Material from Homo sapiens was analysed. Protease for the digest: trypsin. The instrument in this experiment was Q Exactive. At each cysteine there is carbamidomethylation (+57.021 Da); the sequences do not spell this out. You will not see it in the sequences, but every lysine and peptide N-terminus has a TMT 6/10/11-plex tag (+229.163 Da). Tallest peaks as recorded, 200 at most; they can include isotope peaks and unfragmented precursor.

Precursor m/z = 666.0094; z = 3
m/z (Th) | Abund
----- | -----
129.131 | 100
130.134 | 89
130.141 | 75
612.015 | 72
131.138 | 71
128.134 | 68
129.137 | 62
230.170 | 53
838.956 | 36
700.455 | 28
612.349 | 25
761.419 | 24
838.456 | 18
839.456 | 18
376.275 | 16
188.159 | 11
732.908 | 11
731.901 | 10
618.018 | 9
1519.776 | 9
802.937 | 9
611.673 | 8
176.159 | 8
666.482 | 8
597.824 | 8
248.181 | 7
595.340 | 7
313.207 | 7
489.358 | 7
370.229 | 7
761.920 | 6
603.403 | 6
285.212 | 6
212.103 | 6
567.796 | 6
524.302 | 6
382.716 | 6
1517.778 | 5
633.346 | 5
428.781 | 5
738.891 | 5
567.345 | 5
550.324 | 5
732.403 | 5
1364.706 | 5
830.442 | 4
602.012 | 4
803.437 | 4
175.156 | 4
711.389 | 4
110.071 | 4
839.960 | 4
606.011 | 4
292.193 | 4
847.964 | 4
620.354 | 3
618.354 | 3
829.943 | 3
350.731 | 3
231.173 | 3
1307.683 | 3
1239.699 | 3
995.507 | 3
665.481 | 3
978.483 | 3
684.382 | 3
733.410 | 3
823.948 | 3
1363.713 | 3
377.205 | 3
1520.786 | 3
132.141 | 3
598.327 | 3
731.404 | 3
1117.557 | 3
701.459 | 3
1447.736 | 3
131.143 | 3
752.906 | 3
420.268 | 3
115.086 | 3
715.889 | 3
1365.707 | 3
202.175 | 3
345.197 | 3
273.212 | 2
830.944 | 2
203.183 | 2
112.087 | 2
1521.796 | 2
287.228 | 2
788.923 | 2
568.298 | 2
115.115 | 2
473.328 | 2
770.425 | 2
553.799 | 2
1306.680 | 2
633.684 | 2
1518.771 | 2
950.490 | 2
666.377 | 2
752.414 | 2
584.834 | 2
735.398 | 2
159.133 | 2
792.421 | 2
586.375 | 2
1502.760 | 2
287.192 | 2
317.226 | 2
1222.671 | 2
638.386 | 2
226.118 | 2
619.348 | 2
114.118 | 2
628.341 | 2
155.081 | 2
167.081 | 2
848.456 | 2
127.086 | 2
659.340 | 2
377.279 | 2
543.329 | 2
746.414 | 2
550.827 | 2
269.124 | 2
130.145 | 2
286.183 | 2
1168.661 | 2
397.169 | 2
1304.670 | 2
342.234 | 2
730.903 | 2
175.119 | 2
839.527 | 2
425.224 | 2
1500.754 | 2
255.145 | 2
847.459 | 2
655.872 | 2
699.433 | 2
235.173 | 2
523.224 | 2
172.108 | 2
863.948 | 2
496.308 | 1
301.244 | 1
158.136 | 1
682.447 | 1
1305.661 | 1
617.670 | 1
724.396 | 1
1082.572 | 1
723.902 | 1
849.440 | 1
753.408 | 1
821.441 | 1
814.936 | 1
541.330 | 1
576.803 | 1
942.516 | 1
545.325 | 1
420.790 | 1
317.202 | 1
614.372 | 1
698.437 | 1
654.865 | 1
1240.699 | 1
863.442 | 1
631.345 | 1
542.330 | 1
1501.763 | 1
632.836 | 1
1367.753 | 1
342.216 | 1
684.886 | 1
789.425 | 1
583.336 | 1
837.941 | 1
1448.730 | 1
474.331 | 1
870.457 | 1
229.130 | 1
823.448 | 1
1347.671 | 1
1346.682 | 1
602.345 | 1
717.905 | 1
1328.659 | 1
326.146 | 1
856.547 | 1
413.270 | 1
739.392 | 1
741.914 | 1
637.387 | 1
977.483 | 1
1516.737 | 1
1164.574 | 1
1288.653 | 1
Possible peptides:
  M[+15.9949]GPGAAS[+79.9663]GGERPNLK, confident
Formula: C75[13C]8H141N22[15N]2O28PS | Bond coverage: 8 of 14 | Observed mass: 1995.006 Da | Residues the ladder does not order: G2-A5, A6-S7, G8-E10
Annotation:
112.087	imm R-NH3
128.134	reporter
129.131	reporter
129.137	reporter
130.134	reporter
130.141	reporter
130.145	reporter
131.138	reporter
131.143	reporter
132.141	reporter isotope
212.103	GPG internal
226.118	PGA internal
230.170	whole tag
231.173	whole tag isotope
342.216	y4-NH3++
350.731	y4++
370.229	b2-CH4SO
376.275	y1
377.205	b1
377.279	y1 isotope
420.268	y5-NH3++
428.781	y5++
489.358	y2
524.302	b4-CH4SO
550.324	y8++
550.827	y8++ isotope
584.834	y9-H3PO4++
586.375	y3-NH3
595.340	b5-CH4SO
603.403	y3
620.354	y10-H3PO4++
631.345	a5
633.346	precursor-H3PO4+++
633.684	precursor-H3PO4+++ isotope
655.872	y11-H3PO4++
659.340	b5
666.377	b6-CH4SO
682.447	y4-H2O
684.382	y12-H3PO4++
684.886	y12-H3PO4++ isotope
700.455	y4
701.459	y4 isotope
732.908	y13-H3PO4++
733.410	y13-H3PO4++ isotope
761.419	y14-H3PO4++
761.920	y14-H3PO4++ isotope
839.527	y5-NH3
1168.661	y9-H3PO4
1239.699	y10-H3PO4
1240.699	y10-H3PO4 isotope
1367.753	y12-H3PO4
1447.736	y12-H2O
1448.730	y12-H2O isotope